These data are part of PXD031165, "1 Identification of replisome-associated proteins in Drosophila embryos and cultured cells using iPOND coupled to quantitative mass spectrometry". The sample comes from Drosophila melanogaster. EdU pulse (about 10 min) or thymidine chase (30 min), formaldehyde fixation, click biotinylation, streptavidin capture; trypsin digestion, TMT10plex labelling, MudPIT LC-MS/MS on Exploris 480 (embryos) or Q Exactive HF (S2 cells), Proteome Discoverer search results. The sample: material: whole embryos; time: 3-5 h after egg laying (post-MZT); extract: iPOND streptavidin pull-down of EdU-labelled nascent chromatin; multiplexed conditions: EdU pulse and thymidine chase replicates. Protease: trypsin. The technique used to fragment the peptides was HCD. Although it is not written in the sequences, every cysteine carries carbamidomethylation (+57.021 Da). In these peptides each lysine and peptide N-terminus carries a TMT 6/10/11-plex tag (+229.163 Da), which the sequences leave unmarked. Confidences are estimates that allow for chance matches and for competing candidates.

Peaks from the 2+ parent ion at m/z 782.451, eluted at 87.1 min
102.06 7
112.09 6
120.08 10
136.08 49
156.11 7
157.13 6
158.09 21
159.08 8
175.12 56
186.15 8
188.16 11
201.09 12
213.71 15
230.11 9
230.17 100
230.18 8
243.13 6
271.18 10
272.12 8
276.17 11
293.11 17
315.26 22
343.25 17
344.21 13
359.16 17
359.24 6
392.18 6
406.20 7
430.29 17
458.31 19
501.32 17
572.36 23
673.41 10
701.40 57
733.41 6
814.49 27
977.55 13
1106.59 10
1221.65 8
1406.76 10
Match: LSAAEIYEVALR [99%]
Modified residues: only the fixed ones
Molecular formula: C68[13C]4H119N16[15N]O21
Monoisotopic mass: 1562.8871 Da
Bonds covered: 10 of 11
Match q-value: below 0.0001
Source protein: Protein Bride of doubletime (Bdbt, Q9VDE4)
Protein's organism: Drosophila melanogaster
Residues whose order the peaks leave open: A10-L11
Peak identities: imm. E at 102.06; imm. R-NH3 at 112.09; imm. Y at 136.08; y1-NH3 at 158.09; internal SA at 159.08; y1 at 175.12; internal AE at 201.09; internal SAA at 230.11; intact tag at 230.17; internal EI at 243.13; y2-NH3 at 271.18; internal AAE at 272.12; internal YE at 293.11; a1 at 315.26; b1 at 343.25; internal SAAE at 359.16; y3 at 359.24; internal YEV at 392.18; internal EIY at 406.20; b2 at 430.29; y4 at 458.31; b3 at 501.32; b4 at 572.36; a5 at 673.41; b5 at 701.40; b6 at 814.49; b7 at 977.55; b8 at 1106.59; y11 at 1221.65